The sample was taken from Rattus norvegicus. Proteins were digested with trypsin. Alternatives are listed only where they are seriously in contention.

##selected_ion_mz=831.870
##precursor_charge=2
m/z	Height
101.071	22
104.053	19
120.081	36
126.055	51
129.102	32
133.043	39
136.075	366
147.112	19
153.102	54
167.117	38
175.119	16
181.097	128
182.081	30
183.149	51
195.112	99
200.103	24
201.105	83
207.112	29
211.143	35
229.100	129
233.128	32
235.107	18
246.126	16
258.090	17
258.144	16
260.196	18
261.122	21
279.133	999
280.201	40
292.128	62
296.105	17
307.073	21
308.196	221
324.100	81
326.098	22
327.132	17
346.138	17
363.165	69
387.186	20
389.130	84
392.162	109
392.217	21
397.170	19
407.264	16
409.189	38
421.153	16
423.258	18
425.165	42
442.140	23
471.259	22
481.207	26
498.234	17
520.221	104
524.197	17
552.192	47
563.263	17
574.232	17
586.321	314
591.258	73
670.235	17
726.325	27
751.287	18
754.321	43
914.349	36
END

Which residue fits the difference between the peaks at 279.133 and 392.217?
Observed 113.084, residue mass 113.084, matched to leucine or isoleucine (L/I).

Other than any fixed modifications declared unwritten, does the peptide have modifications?
Yes, it has carbamidomethylation on C2.

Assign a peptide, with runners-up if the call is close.
YC(cam)PMYQAYPPLPY
Estimated probability: 99%

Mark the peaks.
182.081 y1
279.133 y2
392.217 y3
586.321 y5
324.100 b2
421.153 b3
552.192 b4
914.349 b7
261.122 y2-H2O
471.259 y4-H2O
296.105 a2
524.197 a4
167.117 internal PP-CO
183.149 internal PL-CO
195.112 internal PP
200.103 internal QA
201.105 internal PM-CO
207.112 internal AY-CO
211.143 internal PL
229.100 internal PM
235.107 internal AY
258.090 internal C(cam)P
292.128 internal YQ
308.196 internal PPL
363.165 internal YQA
389.130 internal C(cam)PM
392.162 internal PMY
520.221 internal PMYQ
591.258 internal PMYQA
754.321 internal PMYQAY
101.071 Q immonium
104.053 M immonium
133.043 C(cam) immonium
136.075 Y immonium